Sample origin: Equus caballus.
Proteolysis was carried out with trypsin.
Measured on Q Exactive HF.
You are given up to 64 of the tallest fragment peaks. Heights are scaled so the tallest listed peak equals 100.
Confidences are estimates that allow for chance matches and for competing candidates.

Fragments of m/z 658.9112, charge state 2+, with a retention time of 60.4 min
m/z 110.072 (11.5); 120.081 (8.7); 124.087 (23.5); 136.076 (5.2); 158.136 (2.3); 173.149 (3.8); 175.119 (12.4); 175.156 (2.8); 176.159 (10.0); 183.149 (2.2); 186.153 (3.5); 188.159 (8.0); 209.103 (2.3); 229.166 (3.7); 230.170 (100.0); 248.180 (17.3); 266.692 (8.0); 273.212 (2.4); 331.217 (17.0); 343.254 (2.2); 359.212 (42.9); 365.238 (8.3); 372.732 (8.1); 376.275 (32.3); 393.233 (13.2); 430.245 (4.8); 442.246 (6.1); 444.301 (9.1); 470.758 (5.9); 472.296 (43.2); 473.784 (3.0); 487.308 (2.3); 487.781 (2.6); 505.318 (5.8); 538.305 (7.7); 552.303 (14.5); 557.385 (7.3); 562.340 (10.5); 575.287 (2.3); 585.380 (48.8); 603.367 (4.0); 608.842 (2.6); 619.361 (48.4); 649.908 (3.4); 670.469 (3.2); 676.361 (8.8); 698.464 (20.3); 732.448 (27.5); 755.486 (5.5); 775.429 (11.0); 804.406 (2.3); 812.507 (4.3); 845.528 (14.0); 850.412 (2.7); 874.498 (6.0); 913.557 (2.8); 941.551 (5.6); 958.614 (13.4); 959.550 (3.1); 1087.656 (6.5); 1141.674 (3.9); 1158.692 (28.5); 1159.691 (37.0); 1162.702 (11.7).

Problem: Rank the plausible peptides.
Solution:
  (+229.16)-ELLIGGEK(+229.16) (confidence 0.99)

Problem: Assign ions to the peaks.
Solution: cleaved tag = 230.170; a1 = 331.217; b1 = 359.212; y1 = 376.275; a2 = 444.301; b2 = 472.296; y2-H2O = 487.308; y2 = 505.318; a3 = 557.385; y3 = 562.340; b3 = 585.380; y4 = 619.361; precursor-H2O++ = 649.908; a4 = 670.469; b4 = 698.464; y5 = 732.448; b5 = 755.486; b6 = 812.507; y6 = 845.528; a7 = 913.557; b7 = 941.551; y7 = 958.614